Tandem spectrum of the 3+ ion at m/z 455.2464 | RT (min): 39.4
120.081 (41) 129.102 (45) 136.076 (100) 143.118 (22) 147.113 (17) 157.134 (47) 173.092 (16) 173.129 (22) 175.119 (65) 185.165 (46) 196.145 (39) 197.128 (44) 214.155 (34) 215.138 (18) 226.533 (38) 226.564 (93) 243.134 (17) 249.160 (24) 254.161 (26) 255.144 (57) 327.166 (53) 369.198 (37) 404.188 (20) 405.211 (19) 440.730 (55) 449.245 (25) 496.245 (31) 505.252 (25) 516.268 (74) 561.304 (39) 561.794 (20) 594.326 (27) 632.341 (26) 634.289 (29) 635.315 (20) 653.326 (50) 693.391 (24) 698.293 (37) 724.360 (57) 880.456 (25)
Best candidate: QLLEAGVHFGHR, probability 99%
Chemical formula: C61H94N20O16; Precursor mass error: +1.2 ppm; Explained intensity: 43%; Source protein: Small ribosomal subunit protein uS2 (rpsB, A0ABX5QSR8); Location: 8-19; Taxon: Fervidobacterium changbaicum; Observed mass: 1362.717 Da; Order taken from the database: Q1-L2, G6-V7, G10-H11
Fragment annotation:
| m/z | ion |
|---|---|
| 120.081 | Imm-F |
| 175.119 | y1 |
| 214.155 | a2 |
| 215.138 | int(LE-CO) |
| 243.134 | int(LE) |
| 327.166 | y5(2+) |
| 369.198 | y3 |
| 405.211 | y7(2+) |
| 440.730 | y8(2+) |
| 449.245 | parent-H2O(3+) |
| 496.245 | y9-H2O(2+) |
| 505.252 | y9(2+) |
| 516.268 | y4 |
| 561.794 | y10(2+) |
| 594.326 | b6-H2O |
| 653.326 | y5 |
| 693.391 | b7-H2O |
| 880.456 | y8 |

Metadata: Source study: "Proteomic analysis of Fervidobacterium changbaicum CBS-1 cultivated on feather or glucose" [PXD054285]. Source organism: Fervidobacterium changbaicum. Proteolysis: trypsin. MS instrument: Orbitrap Exploris 480.